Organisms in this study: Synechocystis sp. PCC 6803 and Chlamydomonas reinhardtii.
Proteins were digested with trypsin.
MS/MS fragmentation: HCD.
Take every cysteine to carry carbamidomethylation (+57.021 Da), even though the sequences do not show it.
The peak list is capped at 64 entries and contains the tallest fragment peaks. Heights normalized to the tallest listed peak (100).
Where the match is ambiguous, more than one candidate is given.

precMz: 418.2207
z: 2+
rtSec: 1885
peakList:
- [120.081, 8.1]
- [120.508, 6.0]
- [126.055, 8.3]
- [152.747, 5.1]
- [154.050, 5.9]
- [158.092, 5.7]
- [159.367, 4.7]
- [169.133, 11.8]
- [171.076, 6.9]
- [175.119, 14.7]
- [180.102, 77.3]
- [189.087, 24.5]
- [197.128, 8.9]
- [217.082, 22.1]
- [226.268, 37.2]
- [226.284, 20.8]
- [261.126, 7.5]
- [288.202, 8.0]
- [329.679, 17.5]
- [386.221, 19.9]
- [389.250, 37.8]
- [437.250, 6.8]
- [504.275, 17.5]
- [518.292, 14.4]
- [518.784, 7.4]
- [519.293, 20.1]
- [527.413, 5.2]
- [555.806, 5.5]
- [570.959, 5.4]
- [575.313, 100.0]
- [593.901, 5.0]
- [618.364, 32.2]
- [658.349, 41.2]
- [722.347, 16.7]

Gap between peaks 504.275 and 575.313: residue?
Gap 71.038: alanine (A), residue mass 71.037.

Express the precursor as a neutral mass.
Taking the proton mass 1.00728 off the m/z and then multiplying by 2 gives 834.427 Da.

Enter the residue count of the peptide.
Number of residues: 7.

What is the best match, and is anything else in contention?
1. LM[Oxidation]ADTLR - 99%

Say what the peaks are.
- y(1), 175.12
- y(2), 288.20
- y(3), 389.25
- y(4), 504.28
- y(5), 575.31
- y(6), 722.35
- b(2), 261.13
- y(1)-NH3, 158.09
- y(6)-CH4SO, 658.35
- b(2)-CH4SO, 197.13
- precursor-CH4SO^2, 386.22

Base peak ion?
The peak at m/z 575.313 is assigned to y(5), which represents the last 5 residues (ADTLR), charge 1+.

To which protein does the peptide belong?
Uncharacterized protein (CHLRE_01g001100v5, A0A2K3E4N7, Chlamydomonas reinhardtii), residues 497 to 503.